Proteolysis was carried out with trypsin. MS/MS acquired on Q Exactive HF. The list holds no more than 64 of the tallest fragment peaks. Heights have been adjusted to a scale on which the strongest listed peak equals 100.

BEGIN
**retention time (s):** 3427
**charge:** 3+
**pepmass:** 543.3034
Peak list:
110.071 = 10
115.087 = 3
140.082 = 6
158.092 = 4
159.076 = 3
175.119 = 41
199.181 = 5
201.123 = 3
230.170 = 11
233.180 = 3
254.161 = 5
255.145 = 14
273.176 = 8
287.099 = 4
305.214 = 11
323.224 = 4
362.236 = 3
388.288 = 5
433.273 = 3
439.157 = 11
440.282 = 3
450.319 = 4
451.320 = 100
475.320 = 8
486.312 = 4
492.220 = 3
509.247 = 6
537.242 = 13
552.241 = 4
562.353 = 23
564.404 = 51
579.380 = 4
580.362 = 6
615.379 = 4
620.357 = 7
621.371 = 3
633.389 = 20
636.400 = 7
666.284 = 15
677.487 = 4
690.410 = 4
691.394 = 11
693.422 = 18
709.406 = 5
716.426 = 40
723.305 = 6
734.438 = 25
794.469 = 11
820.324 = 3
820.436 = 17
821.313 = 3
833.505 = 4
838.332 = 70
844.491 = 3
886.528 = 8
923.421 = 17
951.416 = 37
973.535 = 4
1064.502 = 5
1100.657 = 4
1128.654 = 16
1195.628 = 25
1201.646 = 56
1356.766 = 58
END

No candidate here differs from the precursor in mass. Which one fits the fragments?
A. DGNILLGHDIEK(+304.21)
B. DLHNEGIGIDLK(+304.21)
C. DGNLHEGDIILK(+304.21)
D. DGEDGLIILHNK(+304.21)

C

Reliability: 0.99
What each peak is: 110.071 [H immonium], 287.099 [b_3], 305.214 [tag ion], 439.157 [int(HEGD)], 451.320 [y_1], 509.247 [a_5], 537.242 [b_5], 564.404 [y_2], 666.284 [b_6], 677.487 [y_3], 723.305 [b_7], 820.324 [b_8-H2O], 821.313 [b_8-NH3], 838.332 [b_8], 923.421 [a_9], 951.416 [b_9], 1064.502 [b_10]